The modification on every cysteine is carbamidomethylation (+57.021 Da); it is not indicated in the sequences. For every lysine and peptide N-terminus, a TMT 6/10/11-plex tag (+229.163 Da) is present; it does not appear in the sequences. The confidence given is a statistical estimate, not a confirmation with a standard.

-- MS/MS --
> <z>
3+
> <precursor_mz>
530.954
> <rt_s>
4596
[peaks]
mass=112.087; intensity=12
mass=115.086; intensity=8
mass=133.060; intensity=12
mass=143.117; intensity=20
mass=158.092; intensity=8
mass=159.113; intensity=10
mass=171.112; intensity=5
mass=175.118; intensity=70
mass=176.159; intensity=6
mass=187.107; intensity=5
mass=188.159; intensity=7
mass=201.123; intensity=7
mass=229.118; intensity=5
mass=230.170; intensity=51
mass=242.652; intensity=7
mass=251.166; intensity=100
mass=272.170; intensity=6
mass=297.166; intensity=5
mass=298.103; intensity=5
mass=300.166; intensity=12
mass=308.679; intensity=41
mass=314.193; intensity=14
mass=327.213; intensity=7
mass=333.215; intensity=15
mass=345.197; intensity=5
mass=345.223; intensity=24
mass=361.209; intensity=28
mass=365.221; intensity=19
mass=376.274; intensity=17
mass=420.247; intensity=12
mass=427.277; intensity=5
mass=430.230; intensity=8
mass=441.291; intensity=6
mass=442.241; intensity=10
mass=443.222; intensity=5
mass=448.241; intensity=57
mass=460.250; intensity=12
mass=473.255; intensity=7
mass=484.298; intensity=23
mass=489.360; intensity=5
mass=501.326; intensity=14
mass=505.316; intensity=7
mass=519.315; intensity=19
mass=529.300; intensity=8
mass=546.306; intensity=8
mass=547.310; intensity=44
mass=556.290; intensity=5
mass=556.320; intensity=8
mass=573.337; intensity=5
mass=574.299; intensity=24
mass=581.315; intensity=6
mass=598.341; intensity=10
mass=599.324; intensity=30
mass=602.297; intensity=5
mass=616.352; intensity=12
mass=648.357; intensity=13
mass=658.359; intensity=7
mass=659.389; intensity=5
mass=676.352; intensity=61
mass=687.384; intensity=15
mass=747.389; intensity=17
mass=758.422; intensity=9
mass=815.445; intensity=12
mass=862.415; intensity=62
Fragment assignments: 175.12 is y1 +R; 501.33 is y4 +GLR; 251.17 is y4^2+; 616.35 is y5 +N[Deamidated]; 308.68 is y5^2+; 365.22 is y6^2+ +I; 361.21 is b1 +M; 448.24 is b2 +S; 547.31 is b3 +V; 676.35 is b4 +E; 747.39 is b5 +A; 862.42 is b6 +D; 158.09 is y1-NH3; 314.19 is y2-NH3; 427.28 is y3-NH3; 484.30 is y4-NH3; 242.65 is y4-NH3^2+; 599.32 is y5-NH3; 300.17 is y5-NH3^2+; 430.23 is b2-H2O; 529.30 is b3-H2O; 333.22 is a1; 420.25 is a2; 519.32 is a3; 648.36 is a4; 143.12 is int(GL-CO); 159.11 is int(SV-CO); 171.11 is int(GL); 187.11 is int(SV); 201.12 is int(VE-CO); 229.12 is int(VE); 327.21 is int(GLR); 442.24 is int(N[Deamidated]GLR); 112.09 is immonium R-NH3; 230.17 is tag ion
Best hit: MSVEADIN[Deamidated]GLRR
Confidence: almost certain
Molecular formula: C63[13C]4H116N19[15N]O22S | Share of listed intensity explained: 76% | Neutral mass: 1589.840 Da | Residues the ladder does not order: G9-R11

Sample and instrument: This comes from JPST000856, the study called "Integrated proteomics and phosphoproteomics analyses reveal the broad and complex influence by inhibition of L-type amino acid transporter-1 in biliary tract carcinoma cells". Sample: Homo sapiens. Sample conditions: strain: KKU-213; material: biliary tract cancer cells; extract: whole proteome. Enzyme used for proteolysis: trypsin. Which instrument? Q Exactive.